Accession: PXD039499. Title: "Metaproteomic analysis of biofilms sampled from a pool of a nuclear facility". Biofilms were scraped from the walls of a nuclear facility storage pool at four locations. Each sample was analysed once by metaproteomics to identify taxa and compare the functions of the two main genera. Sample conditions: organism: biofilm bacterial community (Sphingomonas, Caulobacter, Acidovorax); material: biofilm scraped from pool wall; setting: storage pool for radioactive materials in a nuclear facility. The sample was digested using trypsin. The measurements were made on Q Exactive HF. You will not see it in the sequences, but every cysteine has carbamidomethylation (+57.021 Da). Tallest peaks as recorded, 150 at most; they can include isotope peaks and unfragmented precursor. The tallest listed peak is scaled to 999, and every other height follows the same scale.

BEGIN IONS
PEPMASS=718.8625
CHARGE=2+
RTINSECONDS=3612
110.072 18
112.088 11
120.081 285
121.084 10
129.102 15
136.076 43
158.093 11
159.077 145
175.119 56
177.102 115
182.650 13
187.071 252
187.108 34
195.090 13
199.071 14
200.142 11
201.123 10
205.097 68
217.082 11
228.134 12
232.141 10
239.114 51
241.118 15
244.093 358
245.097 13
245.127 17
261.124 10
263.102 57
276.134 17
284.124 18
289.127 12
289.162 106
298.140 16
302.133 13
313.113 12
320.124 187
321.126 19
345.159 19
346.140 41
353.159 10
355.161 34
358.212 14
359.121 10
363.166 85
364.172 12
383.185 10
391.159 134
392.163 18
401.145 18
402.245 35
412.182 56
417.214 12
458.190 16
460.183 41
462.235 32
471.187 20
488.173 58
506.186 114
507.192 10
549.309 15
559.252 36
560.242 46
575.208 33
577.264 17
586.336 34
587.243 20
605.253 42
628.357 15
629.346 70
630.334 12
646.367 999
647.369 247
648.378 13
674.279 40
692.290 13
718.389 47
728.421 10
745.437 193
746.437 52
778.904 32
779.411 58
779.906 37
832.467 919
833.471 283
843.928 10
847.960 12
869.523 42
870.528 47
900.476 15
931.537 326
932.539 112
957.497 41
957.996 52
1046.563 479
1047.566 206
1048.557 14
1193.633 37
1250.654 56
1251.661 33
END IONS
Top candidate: DAGFDVSVPFLGGR, probability 99%
Mods: none
Monoisotopic mass: 1435.7096 Da
Mass error: +0.6 ppm
Explained intensity: 85%
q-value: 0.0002
Precursor neutral mass: 1435.710 Da
Stretches of unproven order: D1-A2
Explained peaks: 112.088 -> immonium R-NH3 | 120.081 -> immonium F | 121.084 -> immonium F 13C | 158.093 -> y1-NH3 | 159.077 -> a2 | 175.119 -> y1 | 177.102 -> internal GF-CO | 187.071 -> b2 | 187.108 -> internal VS | 205.097 -> internal GF | 228.134 -> internal LGG | 232.141 -> y2 | 244.093 -> b3 | 245.097 -> b3 13C | 245.127 -> internal PF | 263.102 -> internal FD | 276.134 -> internal AGF | 284.124 -> internal DVS-H2O | 289.162 -> y3 | 302.133 -> internal DVS | 320.124 -> internal GFD | 321.126 -> internal GFD 13C | 358.212 -> internal PFL | 363.166 -> a4 | 364.172 -> a4 13C | 391.159 -> b4 | 392.163 -> b4 13C | 402.245 -> y4 | 488.173 -> b5-H2O | 506.186 -> b5 | 507.192 -> b5 13C | 549.309 -> y5 | 577.264 -> a6 | 587.243 -> b6-H2O | 605.253 -> b6 | 629.346 -> y6-NH3 | 646.367 -> y6 | 647.369 -> y6 13C | 648.378 -> y6 13C2 | 674.279 -> b7-H2O | 692.290 -> b7 | 745.437 -> y7 | 746.437 -> y7 13C | 832.467 -> y8 | 833.471 -> y8 13C | 931.537 -> y9 | 932.539 -> y9 13C | 1046.563 -> y10 | 1047.566 -> y10 13C | 1193.633 -> y11 | 1250.654 -> y12 | 1251.661 -> y12 13C